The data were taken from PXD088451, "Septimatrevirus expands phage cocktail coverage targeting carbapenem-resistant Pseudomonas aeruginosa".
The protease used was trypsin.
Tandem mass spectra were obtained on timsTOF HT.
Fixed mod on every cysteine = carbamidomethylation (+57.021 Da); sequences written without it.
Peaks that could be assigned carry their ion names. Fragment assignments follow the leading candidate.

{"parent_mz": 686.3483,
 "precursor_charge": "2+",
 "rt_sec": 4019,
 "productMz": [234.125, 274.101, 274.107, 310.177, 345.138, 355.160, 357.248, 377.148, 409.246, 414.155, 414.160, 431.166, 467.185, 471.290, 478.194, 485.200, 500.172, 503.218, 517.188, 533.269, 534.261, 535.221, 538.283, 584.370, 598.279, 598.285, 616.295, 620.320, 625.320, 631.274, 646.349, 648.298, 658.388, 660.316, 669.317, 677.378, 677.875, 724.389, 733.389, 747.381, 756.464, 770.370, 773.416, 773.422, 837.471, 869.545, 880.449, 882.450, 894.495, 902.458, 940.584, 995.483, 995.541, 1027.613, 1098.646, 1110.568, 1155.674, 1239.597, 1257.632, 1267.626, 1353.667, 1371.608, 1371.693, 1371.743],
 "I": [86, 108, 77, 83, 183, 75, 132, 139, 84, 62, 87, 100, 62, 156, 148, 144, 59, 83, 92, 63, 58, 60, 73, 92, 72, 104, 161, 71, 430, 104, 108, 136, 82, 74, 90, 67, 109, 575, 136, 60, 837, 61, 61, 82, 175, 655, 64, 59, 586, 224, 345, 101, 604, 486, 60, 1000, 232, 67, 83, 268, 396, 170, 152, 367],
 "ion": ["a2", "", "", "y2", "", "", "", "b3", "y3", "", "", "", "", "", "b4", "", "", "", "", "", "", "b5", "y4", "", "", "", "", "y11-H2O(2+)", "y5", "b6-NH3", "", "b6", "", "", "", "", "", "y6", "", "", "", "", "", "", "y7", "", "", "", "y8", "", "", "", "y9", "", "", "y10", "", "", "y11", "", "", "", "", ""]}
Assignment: NFDTGLVSEVYK
Conf.: near certain
Molecular formula: C62H94N14O21
Intensity explained: 38%
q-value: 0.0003
Precursor neutral mass: 1370.682 Da
Order not shown by the fragments: Y11-K12
Likely co-fragmented peptide: SEGASALATINPLK [z=2] - b3 274.101, b4 345.138, y3 357.248, y4 471.290, b7 616.295, y7 756.464, y8 869.545, y9 940.584, y10 1027.613, y11 1098.646, y12 1155.674